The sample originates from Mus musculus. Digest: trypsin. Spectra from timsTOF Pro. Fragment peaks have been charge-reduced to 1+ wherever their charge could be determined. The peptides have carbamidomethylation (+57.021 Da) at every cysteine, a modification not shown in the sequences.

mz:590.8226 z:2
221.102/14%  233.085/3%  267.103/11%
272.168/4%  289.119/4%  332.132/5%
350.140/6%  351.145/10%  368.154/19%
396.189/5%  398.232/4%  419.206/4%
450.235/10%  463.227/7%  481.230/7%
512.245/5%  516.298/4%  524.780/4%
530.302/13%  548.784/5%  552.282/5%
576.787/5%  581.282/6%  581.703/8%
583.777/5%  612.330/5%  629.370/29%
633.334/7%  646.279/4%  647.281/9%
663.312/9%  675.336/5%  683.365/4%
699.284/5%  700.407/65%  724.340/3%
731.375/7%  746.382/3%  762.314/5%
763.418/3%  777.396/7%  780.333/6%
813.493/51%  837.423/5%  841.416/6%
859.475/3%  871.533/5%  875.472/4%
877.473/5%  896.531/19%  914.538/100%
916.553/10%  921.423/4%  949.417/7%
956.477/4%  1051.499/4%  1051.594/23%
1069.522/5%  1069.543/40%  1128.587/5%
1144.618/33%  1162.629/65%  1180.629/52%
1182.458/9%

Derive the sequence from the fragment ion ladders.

The precursor is at m/z 590.8226, its charge is 2+, and its neutral mass is 1179.631 Da.

y ions, from the C-terminus, starting at water plus a proton (19.018):
y(n) 530.302: +511.284 = an unread stretch
y(n) 629.370: +99.068 = V
y(n) 700.407: +71.037 = A
y(n) 813.493: +113.086 = L/I
y(n) 914.538: +101.045 = T
y(n) 1051.594: +137.056 = H
Gap between the last y ion and the whole peptide (MH+): 129.04 = E

Result: EHTLAV[511.284 Da], incomplete where a mass is shown. L stands for leucine or isoleucine, which have the same mass.

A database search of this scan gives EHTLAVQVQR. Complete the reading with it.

511.284: QVQR, 511.287 by calculation
Whole peptide: calculated 1179.636 Da, measured 1179.631.

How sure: very strong, 99%
What each peak is: b3-H2O 350.14; b3 368.15; b4-H2O 463.23; y4 530.30; y5 629.37; b6-H2O 633.33; y6 700.41; y7 813.49; y8-H2O 896.53; y8 914.54; y9 1051.59